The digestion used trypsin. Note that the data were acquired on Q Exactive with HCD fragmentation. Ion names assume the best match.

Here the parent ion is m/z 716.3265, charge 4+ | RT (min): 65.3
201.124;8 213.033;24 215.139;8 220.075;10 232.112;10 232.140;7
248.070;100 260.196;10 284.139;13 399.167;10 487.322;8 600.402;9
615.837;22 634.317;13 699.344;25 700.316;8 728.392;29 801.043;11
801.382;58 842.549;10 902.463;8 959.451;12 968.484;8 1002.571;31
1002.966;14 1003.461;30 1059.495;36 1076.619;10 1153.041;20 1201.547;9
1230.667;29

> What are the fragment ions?
y2 +LK	260.196
y4 +NI	487.322
y5 +L	600.402
y6 +K[+114.0429]	842.549
y7 +C[+57.0215]	1002.571
y9 +PM	1230.667
y9++	615.837
y14++	959.451
y15++ +S	1002.966
y16++ +L	1059.495
y18+++ +PW	801.043
b2 +SC[+57.0215]	248.070
a2	220.075
LS internal	201.124
PW internal	284.139
DPW internal	399.167
y15++ iso1	1003.461

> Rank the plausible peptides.
1) SC[+57.0215]VDPWLSEHC[+57.0215]TC[+57.0215]PMC[+57.0215]K[+114.0429]LNILK - 0.99

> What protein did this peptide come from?
E3 ubiquitin-protein ligase RNF130 (Rnf130, Q8VEM1), residues 289 to 310.

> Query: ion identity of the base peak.
mz=248.070; ion=b2; description=the first 2 residues (SC), charge 1+

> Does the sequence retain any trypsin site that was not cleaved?
Missed cleavages: none.